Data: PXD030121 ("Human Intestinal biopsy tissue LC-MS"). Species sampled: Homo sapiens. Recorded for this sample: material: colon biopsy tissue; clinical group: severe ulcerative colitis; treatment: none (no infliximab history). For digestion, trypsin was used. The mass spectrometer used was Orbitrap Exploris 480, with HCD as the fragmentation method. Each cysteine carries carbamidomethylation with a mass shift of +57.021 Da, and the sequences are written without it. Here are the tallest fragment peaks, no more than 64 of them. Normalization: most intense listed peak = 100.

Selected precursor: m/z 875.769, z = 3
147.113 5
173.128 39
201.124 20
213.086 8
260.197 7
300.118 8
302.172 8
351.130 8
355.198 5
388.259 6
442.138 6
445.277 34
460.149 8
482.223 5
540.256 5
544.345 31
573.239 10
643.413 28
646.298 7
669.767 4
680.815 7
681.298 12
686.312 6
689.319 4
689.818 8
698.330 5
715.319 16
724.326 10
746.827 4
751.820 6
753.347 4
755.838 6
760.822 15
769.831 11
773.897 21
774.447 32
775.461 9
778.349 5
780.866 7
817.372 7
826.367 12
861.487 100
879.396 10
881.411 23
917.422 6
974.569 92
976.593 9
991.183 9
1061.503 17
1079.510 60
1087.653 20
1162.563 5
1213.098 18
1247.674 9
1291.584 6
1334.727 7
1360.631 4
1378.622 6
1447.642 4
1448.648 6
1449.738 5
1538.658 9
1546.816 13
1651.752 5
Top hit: SITAQDHQPTPDSCIISMVVGQLK
How sure: very high, 99%
Elemental formula: C111H185N31O38S2
Calculated monoisotopic mass: 2624.2938 Da
Bonds covered: 18 of 23
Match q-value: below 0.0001
From protein: Nuclear transport factor 2 (NUTF2, P61970)
Protein positions: 67-90
Species: Homo sapiens
Order not shown by the fragments: S1-I2, A4-H7, P9-T10
Peak annotations: [(861.487, "y8"), (974.569, "y9"), (1079.510, "b10"), (173.128, "a2"), (445.277, "y4"), (774.447, "y7"), (544.345, "y5"), (643.413, "y6"), (881.411, "b8"), (773.897, "y14²⁺"), (201.124, "b2"), (1087.653, "y10"), (1213.098, "y22²⁺"), (1061.503, "b10-H2O"), (760.822, "b14-H2O²⁺"), (1546.816, "y14"), (826.367, "b15²⁺"), (681.298, "b13-NH3²⁺"), (769.831, "b14²⁺"), (1247.674, "y11"), (1538.658, "b14"), (302.172, "b3"), (213.086, "internal-PD"), (300.118, "internal-PDS"), (460.149, "internal-PDSC"), (689.818, "b13²⁺"), (260.197, "y2"), (817.372, "b15-H2O²⁺"), (646.298, "b12²⁺"), (1334.727, "y12"), (680.815, "b13-H2O²⁺"), (1378.622, "b13"), (917.422, "b17-H2O²⁺"), (388.259, "y3"), (1291.584, "b12"), (147.113, "y1"), (1162.563, "y21²⁺"), (540.256, "b10²⁺"), (1651.752, "b15"), (1449.738, "y13"), (355.198, "b4-H2O"), (753.347, "b7"), (1360.631, "b13-H2O")]